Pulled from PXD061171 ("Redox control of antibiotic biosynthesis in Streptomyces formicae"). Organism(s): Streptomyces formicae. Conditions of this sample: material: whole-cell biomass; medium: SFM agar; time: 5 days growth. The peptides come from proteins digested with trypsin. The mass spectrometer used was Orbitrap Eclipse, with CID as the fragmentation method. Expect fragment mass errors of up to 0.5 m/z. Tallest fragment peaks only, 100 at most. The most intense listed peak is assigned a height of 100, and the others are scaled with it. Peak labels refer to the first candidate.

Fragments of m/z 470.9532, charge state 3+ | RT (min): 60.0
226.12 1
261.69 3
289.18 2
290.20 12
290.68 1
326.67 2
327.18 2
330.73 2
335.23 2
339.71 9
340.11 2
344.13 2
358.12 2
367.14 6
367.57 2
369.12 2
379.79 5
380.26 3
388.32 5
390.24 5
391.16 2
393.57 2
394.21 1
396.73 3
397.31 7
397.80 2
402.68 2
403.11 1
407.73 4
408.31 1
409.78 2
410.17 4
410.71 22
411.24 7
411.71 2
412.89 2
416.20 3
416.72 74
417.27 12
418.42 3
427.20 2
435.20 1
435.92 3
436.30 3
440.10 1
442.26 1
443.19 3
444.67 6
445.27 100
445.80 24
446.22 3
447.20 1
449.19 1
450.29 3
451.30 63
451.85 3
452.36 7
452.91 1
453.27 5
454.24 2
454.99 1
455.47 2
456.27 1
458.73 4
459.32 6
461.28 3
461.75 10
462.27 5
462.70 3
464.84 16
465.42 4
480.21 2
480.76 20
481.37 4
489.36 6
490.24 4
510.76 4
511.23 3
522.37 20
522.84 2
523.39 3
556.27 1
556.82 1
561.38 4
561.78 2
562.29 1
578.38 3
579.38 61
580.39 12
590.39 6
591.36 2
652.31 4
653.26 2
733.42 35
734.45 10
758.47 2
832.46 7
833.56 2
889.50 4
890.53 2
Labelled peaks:
451.30: y1 +K(+304.21)
522.37: y2 +A
579.38: y3 +G
290.20: y3 2+
339.71: y4 2+ +V
461.75: y6 2+ +DE
489.36: b2 +(+304.21)-IA
733.42: b4 +DE
832.46: b5 +V
416.72: b5 2+
889.50: b6 +G
445.27: b6 2+
480.76: b7 2+ +A
561.38: y3-H2O
580.39: y3 M+1
734.45: b4 M+1
833.56: b5 M+1
890.53: b6 M+1
Candidate sequences:
* (+304.21)-IADEVGAK(+304.21) (99%)
Modified residues: a TMTpro tag on the N-terminus and a TMTpro tag on K8 | Formula: C50[13C]14H109N11[15N]4O19 | Calculated mass: 1409.8375 Da | Precursor mass error: +0.2 ppm | Matched intensity: 60% | Cleavages seen: 5 of 7 | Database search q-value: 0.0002 | Observed mass: 1409.838 Da